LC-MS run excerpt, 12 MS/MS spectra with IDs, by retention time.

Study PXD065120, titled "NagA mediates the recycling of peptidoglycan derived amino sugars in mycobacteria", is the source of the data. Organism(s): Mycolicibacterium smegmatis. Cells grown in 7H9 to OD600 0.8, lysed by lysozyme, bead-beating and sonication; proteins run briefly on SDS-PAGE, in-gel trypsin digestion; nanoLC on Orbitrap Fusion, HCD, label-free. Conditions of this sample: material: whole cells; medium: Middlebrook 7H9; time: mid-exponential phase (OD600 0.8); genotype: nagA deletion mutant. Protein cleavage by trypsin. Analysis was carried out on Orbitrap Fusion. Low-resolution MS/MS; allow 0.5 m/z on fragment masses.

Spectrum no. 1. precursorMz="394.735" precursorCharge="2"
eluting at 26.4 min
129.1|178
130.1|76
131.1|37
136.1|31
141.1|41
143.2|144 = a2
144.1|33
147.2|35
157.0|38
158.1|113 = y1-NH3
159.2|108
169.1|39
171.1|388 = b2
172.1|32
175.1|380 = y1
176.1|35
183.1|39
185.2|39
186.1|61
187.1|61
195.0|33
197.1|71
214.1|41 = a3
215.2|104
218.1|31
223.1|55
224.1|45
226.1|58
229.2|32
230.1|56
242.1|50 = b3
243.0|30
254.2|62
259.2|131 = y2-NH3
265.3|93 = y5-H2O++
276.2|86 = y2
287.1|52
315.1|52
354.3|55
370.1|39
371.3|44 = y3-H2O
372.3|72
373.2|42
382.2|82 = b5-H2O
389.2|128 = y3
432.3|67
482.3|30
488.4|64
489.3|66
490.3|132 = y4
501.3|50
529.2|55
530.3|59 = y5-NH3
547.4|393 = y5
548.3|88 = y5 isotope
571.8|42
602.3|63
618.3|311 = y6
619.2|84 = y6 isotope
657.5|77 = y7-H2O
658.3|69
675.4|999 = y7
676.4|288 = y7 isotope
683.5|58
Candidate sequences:
#1 LGAGTLTR | 99%
Bonds covered: 7 of 7
Neutral mass: 787.455 Da
Order not fixed by the main ion series: none

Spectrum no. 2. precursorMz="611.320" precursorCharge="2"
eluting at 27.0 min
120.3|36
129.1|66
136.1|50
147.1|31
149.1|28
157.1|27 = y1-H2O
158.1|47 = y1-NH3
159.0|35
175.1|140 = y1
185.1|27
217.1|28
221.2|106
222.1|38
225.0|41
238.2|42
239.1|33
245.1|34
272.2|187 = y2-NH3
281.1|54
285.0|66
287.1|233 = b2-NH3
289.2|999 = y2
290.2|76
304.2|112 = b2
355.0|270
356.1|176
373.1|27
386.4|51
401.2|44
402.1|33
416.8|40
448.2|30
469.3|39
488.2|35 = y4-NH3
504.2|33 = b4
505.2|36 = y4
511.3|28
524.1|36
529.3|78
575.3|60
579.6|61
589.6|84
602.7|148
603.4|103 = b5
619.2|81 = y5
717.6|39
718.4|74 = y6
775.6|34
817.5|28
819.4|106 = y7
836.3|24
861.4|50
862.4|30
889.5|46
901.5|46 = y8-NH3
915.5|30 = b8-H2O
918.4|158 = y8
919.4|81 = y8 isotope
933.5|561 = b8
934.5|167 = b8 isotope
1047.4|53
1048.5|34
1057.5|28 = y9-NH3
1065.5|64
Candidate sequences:
#1 FRVTVNTDNR | 99%
Bonds covered: 7 of 9
Neutral mass: 1220.625 Da
Order not fixed by the main ion series: F1-R2, T7-D8

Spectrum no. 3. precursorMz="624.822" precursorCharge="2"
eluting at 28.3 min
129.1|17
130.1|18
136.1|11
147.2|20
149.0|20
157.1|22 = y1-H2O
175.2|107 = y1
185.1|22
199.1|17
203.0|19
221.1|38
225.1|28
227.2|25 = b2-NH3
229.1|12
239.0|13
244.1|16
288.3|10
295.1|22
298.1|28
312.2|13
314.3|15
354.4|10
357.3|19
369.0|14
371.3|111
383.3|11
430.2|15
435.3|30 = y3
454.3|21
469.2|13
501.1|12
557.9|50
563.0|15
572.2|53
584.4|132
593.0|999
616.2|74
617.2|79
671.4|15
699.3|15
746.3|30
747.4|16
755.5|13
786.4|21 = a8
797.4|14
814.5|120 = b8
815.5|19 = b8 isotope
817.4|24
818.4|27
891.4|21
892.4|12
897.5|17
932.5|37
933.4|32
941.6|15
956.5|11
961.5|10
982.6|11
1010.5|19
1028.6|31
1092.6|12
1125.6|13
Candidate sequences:
#1 RSGEAVVDM[Oxidation]LR | 90%
Bonds covered: 2 of 10
Neutral mass: 1247.629 Da
Order not fixed by the main ion series: R1-D8, M9-L10

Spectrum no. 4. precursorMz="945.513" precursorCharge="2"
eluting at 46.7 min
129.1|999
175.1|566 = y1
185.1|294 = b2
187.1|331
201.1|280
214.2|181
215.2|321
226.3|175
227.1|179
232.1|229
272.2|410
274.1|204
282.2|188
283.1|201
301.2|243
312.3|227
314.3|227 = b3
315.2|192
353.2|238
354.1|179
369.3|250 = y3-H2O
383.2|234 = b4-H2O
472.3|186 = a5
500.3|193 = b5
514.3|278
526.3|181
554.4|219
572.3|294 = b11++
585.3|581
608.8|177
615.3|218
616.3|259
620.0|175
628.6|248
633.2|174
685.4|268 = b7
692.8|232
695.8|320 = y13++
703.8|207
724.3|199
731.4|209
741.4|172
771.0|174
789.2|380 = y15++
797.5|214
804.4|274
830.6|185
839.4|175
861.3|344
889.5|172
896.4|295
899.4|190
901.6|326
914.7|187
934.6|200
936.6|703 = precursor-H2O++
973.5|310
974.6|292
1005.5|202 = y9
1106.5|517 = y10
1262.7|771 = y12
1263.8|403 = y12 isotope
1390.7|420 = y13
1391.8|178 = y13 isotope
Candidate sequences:
#1 IAESVKGVTEETTTGVLR | 99%
Bonds covered: 9 of 17
Neutral mass: 1889.011 Da
Order not fixed by the main ion series: I1-A2, S4-V5, T12-L17

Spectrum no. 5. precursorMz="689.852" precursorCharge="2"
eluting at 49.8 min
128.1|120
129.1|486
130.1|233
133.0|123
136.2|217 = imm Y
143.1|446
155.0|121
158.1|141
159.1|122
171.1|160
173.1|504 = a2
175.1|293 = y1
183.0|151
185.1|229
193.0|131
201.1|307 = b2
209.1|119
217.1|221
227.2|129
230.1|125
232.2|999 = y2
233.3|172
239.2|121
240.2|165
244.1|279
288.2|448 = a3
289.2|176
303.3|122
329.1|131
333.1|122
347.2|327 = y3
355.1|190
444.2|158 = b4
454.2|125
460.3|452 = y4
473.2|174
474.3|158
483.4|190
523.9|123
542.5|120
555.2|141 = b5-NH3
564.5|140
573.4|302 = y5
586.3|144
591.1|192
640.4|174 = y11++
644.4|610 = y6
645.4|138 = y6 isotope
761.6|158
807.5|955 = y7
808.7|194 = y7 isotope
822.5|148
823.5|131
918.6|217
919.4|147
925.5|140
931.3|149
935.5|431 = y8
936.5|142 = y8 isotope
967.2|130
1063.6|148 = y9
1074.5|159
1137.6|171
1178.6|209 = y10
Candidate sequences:
#1 VTDQQYAILDGR | 99%
Bonds covered: 11 of 11
Neutral mass: 1377.689 Da
Order not fixed by the main ion series: none

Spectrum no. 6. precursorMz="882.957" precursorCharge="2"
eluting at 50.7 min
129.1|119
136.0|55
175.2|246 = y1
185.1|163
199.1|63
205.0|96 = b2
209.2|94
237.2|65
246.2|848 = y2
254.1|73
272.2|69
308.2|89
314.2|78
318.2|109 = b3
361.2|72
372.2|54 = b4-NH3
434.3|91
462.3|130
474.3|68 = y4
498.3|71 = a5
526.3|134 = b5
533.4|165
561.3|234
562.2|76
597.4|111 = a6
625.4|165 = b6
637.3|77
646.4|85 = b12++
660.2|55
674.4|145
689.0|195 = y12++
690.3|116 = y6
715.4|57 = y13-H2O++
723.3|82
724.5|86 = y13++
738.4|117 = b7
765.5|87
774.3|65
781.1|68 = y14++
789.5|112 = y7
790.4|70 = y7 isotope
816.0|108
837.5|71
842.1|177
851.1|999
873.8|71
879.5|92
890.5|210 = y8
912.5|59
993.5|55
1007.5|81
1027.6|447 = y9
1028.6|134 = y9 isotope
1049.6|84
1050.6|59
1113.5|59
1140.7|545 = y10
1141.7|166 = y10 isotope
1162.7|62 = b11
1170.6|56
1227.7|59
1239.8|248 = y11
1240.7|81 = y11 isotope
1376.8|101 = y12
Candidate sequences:
#1 GM[Oxidation]LAHVLHTVSEIDAR | 99%
Bonds covered: 13 of 15
Neutral mass: 1763.899 Da
Order not fixed by the main ion series: G1-M2, I13-D14

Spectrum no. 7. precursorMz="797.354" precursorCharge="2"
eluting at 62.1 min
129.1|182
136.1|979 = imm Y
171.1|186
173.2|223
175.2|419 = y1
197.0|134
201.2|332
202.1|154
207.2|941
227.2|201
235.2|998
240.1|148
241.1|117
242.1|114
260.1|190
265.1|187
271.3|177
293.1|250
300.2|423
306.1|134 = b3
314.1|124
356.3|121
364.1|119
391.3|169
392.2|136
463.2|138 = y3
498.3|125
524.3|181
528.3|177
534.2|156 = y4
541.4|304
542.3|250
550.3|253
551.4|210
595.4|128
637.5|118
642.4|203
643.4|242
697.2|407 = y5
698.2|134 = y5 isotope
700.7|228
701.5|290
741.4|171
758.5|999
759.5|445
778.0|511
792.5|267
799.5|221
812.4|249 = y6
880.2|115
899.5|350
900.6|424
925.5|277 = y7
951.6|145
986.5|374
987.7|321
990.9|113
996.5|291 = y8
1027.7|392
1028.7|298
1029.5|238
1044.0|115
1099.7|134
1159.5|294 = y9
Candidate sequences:
#1 AAYEYALDYAC[Carbamidomethyl]QR | 90%
Bonds covered: 9 of 12
Neutral mass: 1592.693 Da
Order not fixed by the main ion series: A1-Y3, C11-Q12

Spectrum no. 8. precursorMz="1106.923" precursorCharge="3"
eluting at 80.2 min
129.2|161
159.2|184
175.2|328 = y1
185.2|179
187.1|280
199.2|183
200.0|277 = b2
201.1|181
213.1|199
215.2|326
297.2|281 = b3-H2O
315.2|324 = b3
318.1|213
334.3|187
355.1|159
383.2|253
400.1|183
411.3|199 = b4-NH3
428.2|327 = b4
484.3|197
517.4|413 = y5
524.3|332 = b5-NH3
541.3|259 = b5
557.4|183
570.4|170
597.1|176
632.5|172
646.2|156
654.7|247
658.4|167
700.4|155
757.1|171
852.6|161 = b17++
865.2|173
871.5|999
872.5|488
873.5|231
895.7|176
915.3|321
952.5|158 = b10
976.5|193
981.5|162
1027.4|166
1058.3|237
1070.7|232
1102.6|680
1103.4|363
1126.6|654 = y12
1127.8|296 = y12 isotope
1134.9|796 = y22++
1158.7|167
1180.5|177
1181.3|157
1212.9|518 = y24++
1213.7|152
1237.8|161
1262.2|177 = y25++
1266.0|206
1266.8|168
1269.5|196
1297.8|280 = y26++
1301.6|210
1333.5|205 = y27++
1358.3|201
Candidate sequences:
#1 QADIIIAAVGVPHM[Oxidation]VTADM[Oxidation]VKPGAAVVDVGVSR | 90%
Bonds covered: 14 of 32
Neutral mass: 3317.747 Da
Order not fixed by the main ion series: Q1-A2, P12-A17, D18-K21, P22-D28, V29-S32

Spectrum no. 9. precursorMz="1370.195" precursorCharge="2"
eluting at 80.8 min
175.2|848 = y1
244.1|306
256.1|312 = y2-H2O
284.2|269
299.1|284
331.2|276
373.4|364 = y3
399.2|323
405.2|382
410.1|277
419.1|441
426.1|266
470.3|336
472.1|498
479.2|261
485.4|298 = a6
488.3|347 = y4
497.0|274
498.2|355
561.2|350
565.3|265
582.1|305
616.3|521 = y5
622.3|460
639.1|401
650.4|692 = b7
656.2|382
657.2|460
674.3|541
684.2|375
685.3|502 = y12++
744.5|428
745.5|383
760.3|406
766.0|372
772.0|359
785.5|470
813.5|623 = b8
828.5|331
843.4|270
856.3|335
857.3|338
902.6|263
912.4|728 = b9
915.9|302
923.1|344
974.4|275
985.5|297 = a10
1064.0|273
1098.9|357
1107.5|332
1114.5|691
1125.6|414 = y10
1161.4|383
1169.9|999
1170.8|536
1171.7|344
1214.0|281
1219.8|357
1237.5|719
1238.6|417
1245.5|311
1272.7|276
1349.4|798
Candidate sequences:
#1 LVGATAHYVTEDLDEGPIIEQDVVR | 90%
Bonds covered: 9 of 24
Neutral mass: 2738.375 Da
Order not fixed by the main ion series: L1-H7, T10-L13, D14-E15, G16-E20

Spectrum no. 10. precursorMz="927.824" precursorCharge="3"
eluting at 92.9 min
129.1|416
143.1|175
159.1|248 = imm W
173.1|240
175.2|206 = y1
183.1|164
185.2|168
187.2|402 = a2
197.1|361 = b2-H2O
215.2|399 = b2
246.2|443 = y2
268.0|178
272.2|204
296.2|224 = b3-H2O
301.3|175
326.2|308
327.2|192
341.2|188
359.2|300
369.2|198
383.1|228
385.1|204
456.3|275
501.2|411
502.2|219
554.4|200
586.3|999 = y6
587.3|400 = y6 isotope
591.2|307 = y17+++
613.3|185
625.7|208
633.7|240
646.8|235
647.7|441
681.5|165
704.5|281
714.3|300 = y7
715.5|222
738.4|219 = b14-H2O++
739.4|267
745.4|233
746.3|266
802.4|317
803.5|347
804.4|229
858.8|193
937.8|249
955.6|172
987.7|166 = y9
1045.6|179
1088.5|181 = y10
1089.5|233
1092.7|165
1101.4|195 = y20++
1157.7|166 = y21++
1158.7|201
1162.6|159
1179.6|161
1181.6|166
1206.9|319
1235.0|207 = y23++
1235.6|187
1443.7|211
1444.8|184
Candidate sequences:
#1 ITVGPLDEWSLKPGTVTSWQPTAAAR | 90%
Bonds covered: 11 of 25
Neutral mass: 2780.450 Da
Order not fixed by the main ion series: I1-T2, G4-P5, D7-W9, S10-V16, S18-W19, P21-A24

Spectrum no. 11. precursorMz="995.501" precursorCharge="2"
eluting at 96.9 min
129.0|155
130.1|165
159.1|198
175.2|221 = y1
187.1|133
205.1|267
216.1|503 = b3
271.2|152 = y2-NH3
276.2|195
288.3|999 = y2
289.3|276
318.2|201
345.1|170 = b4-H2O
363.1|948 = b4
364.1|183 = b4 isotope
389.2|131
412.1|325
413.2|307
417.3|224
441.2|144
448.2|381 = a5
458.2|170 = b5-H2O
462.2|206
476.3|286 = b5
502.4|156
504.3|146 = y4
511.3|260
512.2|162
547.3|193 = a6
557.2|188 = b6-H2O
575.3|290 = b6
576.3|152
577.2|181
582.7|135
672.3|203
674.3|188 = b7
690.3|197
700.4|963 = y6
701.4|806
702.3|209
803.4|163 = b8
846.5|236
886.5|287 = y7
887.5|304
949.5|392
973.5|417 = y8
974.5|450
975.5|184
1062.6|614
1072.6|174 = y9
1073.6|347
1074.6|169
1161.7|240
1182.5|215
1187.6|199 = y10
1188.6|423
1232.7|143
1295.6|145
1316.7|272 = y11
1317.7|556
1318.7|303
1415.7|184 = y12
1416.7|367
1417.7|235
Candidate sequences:
#1 SAGM[Oxidation]IVVEDVSWPVTDLR | 99%
Bonds covered: 13 of 17
Neutral mass: 1988.987 Da
Order not fixed by the main ion series: S1-G3, P13-V14, T15-D16

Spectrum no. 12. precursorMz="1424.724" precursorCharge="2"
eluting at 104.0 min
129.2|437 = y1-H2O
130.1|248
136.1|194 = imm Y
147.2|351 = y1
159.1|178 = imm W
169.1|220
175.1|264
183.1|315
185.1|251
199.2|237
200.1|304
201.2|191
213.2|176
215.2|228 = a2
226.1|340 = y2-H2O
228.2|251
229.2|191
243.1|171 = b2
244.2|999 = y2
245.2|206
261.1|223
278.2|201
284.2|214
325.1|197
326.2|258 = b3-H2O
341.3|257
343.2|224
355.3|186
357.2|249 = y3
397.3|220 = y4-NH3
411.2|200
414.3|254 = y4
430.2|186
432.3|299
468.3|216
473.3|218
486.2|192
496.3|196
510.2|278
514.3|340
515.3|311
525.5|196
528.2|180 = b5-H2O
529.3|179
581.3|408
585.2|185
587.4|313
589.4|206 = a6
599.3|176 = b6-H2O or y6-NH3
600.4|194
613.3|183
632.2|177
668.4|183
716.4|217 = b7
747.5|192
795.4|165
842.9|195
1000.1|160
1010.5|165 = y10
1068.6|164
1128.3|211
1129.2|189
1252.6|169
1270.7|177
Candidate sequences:
#1 ELTTTAVDFDHPLWVLYSSGTTGLPK | 90%
Bonds covered: 7 of 25
Neutral mass: 2847.433 Da
Order not fixed by the main ion series: E1-L2, T3-V7, D8-L16, Y17-T22